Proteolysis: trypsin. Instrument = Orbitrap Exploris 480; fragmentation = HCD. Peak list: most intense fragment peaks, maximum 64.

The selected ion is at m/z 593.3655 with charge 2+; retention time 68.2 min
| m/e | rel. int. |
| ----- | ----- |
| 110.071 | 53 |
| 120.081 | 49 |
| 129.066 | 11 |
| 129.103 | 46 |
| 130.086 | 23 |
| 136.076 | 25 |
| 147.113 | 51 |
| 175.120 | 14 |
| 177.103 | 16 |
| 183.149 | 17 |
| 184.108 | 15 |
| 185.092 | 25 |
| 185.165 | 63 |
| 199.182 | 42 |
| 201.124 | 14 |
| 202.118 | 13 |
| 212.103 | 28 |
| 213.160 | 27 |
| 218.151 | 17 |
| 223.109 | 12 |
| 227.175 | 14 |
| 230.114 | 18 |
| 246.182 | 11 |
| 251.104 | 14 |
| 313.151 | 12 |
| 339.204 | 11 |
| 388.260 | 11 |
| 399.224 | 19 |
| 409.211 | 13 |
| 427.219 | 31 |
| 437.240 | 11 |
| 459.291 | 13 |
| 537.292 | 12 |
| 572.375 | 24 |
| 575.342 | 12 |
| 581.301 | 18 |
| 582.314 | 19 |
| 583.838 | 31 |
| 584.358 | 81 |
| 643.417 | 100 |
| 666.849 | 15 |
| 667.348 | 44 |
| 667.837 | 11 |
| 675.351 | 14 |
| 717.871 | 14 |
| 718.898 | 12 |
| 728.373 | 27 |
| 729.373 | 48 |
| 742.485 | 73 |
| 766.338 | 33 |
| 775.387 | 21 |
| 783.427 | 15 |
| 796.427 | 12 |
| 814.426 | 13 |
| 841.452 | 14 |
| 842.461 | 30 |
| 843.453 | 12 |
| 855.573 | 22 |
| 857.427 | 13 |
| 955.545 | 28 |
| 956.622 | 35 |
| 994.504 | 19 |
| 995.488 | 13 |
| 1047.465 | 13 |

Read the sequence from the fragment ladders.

The precursor has m/z 593.3655 and charge 2+, which gives a neutral mass of 1184.716 Da.

y-ion series, C-terminus onward, starting at 19.018 (water plus a proton):
y1 147.113: +128.095 = K
y2 218.151: +71.038 = A
y4 388.260: +170.109 = maybe A + V, or G + L/I; order not shown
y5 459.291: +71.031 = A
y6 572.375: +113.084 = L/I
y7 643.417: +71.042 = A
y8 742.485: +99.068 = V
y9 855.573: +113.088 = L/I
y10 956.622: +101.049 = T
Mass difference, last y ion to MH+: 229.10 = maybe Q + T; order not shown

That gives (229.10 Da)TLVALA(170.109 Da)AK; these steps do not settle the rest. L is written for L/I.

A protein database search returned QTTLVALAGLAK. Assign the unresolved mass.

The gap of 229.10 is QT, calculated 229.106.
The gap of 170.109 is GL, calculated 170.106.
The peptide's calculated mass is 1184.713 Da.

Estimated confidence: confident, 99%
Fragment ions: {"129.103": "y1-H2O", "130.086": "y1-NH3", "147.113": "y1", "201.124": "y2-NH3", "202.118": "a2", "212.103": "b2-H2O", "218.151": "y2", "230.114": "b2", "313.151": "b3-H2O", "388.260": "y4", "427.219": "b4-NH3", "459.291": "y5", "572.375": "y6", "584.358": "prec-H2O²⁺", "643.417": "y7", "742.485": "y8", "855.573": "y9", "956.622": "y10"}